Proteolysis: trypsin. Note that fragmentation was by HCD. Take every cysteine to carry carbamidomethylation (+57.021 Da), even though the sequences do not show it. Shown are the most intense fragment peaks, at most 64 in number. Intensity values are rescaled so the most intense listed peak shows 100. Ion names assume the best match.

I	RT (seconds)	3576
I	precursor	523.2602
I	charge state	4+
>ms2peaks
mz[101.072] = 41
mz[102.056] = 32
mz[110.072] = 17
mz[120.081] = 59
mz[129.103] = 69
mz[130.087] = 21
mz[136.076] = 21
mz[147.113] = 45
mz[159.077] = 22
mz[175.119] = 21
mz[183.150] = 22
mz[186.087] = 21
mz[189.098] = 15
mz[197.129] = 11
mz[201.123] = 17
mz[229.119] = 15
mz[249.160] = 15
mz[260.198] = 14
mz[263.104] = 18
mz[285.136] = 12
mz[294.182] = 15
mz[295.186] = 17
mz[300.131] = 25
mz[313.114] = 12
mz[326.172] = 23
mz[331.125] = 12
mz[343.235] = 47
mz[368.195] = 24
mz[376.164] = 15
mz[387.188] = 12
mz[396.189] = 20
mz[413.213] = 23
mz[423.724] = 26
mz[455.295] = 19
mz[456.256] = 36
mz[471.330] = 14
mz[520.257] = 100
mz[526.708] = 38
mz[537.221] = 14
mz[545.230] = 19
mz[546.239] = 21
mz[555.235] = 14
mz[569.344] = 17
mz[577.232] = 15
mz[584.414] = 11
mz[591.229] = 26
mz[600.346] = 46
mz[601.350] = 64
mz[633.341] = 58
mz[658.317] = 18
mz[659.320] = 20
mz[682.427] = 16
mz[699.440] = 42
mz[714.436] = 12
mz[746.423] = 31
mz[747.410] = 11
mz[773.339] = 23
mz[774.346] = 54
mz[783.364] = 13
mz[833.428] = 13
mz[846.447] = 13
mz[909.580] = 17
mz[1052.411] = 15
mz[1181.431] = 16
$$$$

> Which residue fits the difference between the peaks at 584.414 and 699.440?
Here the gap is 115.026, a match for aspartate (D) with its residue mass of 115.027.

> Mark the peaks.
y1 at 147.113; y3 at 343.235; y4 at 471.330; y5 at 584.414; y6 at 699.440; y8 at 909.580; y8^2 at 455.295; b2 at 285.136; b4 at 537.221; b6^2 at 376.164; b9 at 1052.411; b9^2 at 526.708; b10^2 at 591.229; y1-18 at 129.103; y1-17 at 130.087; int PID at 326.172; imm. E at 102.056; imm. H at 110.072; imm. F at 120.081

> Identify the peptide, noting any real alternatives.
FHDHVDEDGEPIDIKPVK
ID confidence: 0.99

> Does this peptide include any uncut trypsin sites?
None present.

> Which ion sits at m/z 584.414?
mz=584.414; ion=y5; description=the last 5 residues (IKPVK), charge 1+